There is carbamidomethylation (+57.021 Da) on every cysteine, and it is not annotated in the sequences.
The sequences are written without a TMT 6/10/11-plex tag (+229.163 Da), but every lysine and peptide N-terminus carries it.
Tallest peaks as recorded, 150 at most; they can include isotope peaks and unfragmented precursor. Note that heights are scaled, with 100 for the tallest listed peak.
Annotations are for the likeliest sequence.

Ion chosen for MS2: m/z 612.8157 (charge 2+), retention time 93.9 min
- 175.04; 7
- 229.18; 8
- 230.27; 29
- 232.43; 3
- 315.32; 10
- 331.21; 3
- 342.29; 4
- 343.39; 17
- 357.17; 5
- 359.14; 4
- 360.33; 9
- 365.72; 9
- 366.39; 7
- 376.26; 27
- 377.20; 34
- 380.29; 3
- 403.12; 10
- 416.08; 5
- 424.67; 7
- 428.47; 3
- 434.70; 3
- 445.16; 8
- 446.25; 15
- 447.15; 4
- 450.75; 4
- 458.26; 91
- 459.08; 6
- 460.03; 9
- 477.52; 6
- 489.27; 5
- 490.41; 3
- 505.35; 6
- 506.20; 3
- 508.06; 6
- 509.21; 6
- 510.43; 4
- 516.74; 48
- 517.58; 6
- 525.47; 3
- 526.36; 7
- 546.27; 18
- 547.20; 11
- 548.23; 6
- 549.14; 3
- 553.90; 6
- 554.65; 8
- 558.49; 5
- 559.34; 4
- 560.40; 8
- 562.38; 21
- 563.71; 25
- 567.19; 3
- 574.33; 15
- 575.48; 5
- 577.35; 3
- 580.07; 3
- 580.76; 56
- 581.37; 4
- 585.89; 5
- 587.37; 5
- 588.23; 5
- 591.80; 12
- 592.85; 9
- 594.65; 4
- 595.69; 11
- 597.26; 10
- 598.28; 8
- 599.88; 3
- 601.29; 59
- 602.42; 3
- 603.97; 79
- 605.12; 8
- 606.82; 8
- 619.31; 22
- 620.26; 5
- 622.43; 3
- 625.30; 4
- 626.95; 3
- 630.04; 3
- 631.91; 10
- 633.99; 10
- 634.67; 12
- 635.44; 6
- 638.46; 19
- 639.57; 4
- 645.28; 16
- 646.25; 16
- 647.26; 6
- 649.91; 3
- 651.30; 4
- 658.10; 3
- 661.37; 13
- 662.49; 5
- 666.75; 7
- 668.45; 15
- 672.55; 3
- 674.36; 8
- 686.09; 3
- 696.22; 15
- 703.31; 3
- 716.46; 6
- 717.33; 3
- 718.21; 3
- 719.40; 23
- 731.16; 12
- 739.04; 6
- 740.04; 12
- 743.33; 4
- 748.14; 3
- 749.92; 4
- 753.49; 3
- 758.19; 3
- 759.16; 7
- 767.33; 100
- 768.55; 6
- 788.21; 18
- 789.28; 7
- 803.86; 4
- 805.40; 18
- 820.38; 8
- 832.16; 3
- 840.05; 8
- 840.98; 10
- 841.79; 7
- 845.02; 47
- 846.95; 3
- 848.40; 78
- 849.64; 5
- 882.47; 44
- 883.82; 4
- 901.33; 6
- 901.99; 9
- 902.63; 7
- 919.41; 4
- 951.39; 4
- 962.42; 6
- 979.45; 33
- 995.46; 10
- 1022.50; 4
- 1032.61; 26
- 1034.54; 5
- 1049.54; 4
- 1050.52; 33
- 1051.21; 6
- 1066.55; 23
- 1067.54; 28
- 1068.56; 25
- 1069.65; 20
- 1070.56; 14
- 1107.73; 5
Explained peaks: 175.04 = y1 +R | 377.20 = y3 +MA | 767.33 = y6 +FNE | 882.47 = y7 +D | 343.39 = b1 +I | 458.26 = b2 +D | 719.40 = b4 +FN | 848.40 = b5 +E | 979.45 = b6 +M | 1050.52 = b7 +A | 359.14 = y3-H2O | 587.37 = b3-H2O | 962.42 = b6-NH3 | 315.32 = a1 | 577.35 = a3 | 603.97 = p-H2O²⁺ | 459.08 = b2 isotope
Best match: IDFNEMAR
Reliability: confident, 99%
Molecular formula: C50[13C]4H86N13[15N]O16S
Precursor error: -0.2 ppm
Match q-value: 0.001
Source protein: EF-hand domain-containing protein (PAPYR_11849, A0ABQ8U2Y1)
Observed mass: 1223.617 Da
Order not fixed by the main ion series: F3-N4

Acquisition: The sample was sourced from Paratrimastix pyriformis. Conditions of this sample: material: cells; tmt channels: differential centrifugation subcellular fractions (LOPIT). The digest was prepared with trypsin. Measured on Orbitrap Fusion (CID). Fragment tolerance: 0.5 m/z.